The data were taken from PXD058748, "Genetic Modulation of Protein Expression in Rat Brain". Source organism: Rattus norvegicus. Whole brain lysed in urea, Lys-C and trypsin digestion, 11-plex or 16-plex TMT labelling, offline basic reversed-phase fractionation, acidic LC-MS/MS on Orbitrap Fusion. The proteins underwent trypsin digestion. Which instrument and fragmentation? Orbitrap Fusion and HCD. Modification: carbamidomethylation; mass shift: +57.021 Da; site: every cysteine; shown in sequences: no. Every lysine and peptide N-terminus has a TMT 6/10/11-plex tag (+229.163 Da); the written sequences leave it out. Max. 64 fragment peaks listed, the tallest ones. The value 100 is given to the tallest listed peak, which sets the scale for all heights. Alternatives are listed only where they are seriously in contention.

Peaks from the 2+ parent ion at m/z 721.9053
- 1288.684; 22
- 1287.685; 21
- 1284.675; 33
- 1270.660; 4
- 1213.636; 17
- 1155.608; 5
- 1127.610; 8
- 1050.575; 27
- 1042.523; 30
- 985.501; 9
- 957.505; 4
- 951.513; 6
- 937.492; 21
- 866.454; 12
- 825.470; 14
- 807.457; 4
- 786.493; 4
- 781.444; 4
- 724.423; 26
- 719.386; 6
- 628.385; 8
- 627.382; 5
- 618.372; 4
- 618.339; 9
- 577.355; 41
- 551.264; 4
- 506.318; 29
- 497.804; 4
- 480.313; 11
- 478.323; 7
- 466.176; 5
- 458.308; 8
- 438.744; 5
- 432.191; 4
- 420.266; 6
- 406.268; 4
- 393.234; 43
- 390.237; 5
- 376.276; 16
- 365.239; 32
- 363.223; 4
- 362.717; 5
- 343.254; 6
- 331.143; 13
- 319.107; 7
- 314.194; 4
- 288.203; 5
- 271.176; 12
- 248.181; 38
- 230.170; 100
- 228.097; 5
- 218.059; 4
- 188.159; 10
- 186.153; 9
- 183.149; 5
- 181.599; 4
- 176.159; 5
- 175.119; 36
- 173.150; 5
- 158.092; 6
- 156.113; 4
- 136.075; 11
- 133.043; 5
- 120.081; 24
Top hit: YLAFTCGLIR
Confidence: near certain
Mods: only the fixed ones
Calculated mass: 1441.7954 Da
Precursor mass error: +0.4 ppm
Matched intensity: 66%
Cleavages seen: 9 of 9
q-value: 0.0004
Protein: Trafficking protein particle complex subunit 6B (Trappc6b, D3ZES2)
Protein positions: 118-127
Order not fixed by the main ion series: none
Fragment assignments:
230.170  tag ion
393.234  b1
577.355  b3
175.119  y1
365.239  a1
1042.523  b7
506.318  b2
1050.575  y9
724.423  b4
120.081  Imm-F
937.492  y8
825.470  b5
331.143  internal CGL
866.454  y7
271.176  y2-17
136.075  Imm-Y
985.501  b6
618.339  y5
458.308  y4
1127.610  a8
319.107  internal TCG
478.323  a2
158.092  y1-17
719.386  y6
466.176  internal FTCG
288.203  y2
133.043  Imm-C(cam)
1155.608  b8
807.457  b5-18
957.505  a6
432.191  internal TCGL
218.059  internal CG